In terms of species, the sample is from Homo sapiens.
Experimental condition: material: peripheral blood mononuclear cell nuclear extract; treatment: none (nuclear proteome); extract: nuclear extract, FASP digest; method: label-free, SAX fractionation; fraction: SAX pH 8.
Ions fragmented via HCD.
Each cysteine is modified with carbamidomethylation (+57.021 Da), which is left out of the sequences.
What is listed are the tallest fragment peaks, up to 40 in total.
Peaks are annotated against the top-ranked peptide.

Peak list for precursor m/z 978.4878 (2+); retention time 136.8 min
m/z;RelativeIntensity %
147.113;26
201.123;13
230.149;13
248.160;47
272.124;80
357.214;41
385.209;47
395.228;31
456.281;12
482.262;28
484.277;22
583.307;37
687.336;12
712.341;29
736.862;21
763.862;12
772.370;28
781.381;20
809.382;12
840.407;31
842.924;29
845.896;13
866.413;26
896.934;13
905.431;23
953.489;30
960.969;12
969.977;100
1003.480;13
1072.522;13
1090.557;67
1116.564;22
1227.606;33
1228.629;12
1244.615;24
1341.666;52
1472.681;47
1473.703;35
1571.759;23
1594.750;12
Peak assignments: 147.113 [y1] | 230.149 [y2-H2O] | 248.160 [y2] | 272.124 [b3] | 357.214 [a4] | 385.209 [b4] | 395.228 [y3] | 456.281 [a5] | 482.262 [y4] | 484.277 [b5] | 583.307 [y5] | 687.336 [b12++] | 712.341 [y6] | 736.862 [y12++] | 772.370 [b14-H2O++] | 781.381 [b14++] | 840.407 [y7] | 842.924 [y14++] | 845.896 [b15-H2O++] | 866.413 [b8] | 896.934 [b16-NH3++] | 905.431 [b16++] | 953.489 [y8] | 969.977 [parent-NH3++] | 1003.480 [b9] | 1072.522 [y9-H2O] | 1090.557 [y9] | 1116.564 [b10] | 1227.606 [y10] | 1244.615 [b11] | 1341.666 [y11] | 1472.681 [y12] | 1571.759 [y13]
ID: GVDIVMNHHLQETSFTK
Conf.: 0.99
Modifications: none; Chemical formula: C85H134N24O27S; Order not shown by the fragments: G1-D3